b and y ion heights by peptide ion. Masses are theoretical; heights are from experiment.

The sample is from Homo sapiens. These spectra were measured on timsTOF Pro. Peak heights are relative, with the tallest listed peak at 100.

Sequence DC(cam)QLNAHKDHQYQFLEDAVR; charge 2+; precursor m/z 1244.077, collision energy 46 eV
460.251	17 "y4"
839.346	100 "b7"
849.446	32 "y7"
1082.468	36 "b9"
1347.586	30 "b11"

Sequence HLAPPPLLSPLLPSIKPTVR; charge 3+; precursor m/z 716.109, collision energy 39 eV
251.150	51 "b2"
258.650	56 "b5++"
307.176	51 "b6++"
322.187	44 "b3"
363.719	36 "b7++"
400.753	44 "y7++"
419.240	40 "b4"
420.261	47 "b8++"
449.279	78 "y8++"
463.777	44 "b9++"
472.288	64 "y4"
505.821	30 "y9++"
512.303	43 "b10++"
516.293	18 "b5"
600.383	61 "y5"
610.890	48 "y11++"
654.406	50 "y12++"
713.467	9 "y6"
717.429	38 "b14++"
726.430	57 "b7"
800.499	9 "y7"
816.016	52 "y15++"
839.514	46 "b8"
864.543	57 "y16++"
897.552	90 "y8"
913.069	100 "y17++"
926.546	57 "b9"
948.588	24 "y18++"
1010.636	77 "y9"
1123.720	38 "y10"
1136.683	62 "b11"
1220.772	26 "y11"
1249.767	35 "b12"
1307.805	53 "y12"
1420.889	9 "y13"

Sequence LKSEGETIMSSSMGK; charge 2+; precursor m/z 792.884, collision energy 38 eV
242.186	58 "b2"
329.218	66 "b3"
335.175	39 "y3"
422.207	87 "y4"
458.261	27 "b4"
509.239	31 "y5"
515.282	54 "b5"
596.271	59 "y6"
644.325	38 "b6"
727.311	40 "y7"
745.373	40 "b7"
840.395	86 "y8"
858.457	53 "b8"
941.443	100 "y9"
1070.486	40 "y10"
1076.529	25 "b10"
1127.507	70 "y11"
1250.593	12 "b12"
1343.582	43 "y13"

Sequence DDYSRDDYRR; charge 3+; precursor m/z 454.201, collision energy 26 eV
247.645	100 "y3++"
305.159	95 "y4++"
331.220	58 "y2"
434.159	54 "b7++"
481.157	92 "b4"
565.771	84 "y8++"
593.742	59 "b9++"
637.258	81 "b5"
752.285	64 "b6"
867.312	91 "b7"

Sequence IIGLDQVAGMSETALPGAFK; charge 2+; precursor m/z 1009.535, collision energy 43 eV
284.197	45 "b3"
294.181	5 "y2"
365.218	11 "y3"
397.281	24 "b4"
422.240	32 "y4"
512.308	30 "b5"
519.293	100 "y5"
632.377	17 "y6"
640.366	47 "b6"
703.414	53 "y7"
739.435	58 "b7"
804.461	14 "y8"
810.472	9 "b8"
867.493	4 "b9"
933.504	51 "y9"
998.534	20 "b10"
1020.536	21 "y10"
1085.566	12 "b11"
1151.577	10 "y11"
1208.598	31 "y12"
1214.609	9 "b12"
1279.635	36 "y13"
1378.703	24 "y14"
1386.693	7 "b14"
1499.777	16 "b15"
1621.789	11 "y16"

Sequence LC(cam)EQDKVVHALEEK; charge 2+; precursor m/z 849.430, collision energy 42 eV
274.122	100 "b2"
276.155	41 "y2"
403.165	79 "b3"
405.198	68 "y3"
518.282	44 "y4"
531.223	33 "b4"
589.319	63 "y5"
646.250	79 "b5"
726.378	25 "y6"
774.345	45 "b6"
825.446	47 "y7"
873.413	14 "b7"
924.515	11 "y8"
972.482	56 "b8"
1109.541	15 "b9"
1167.637	45 "y10"
1180.578	24 "b10"
1293.662	13 "b11"
1422.705	11 "b12"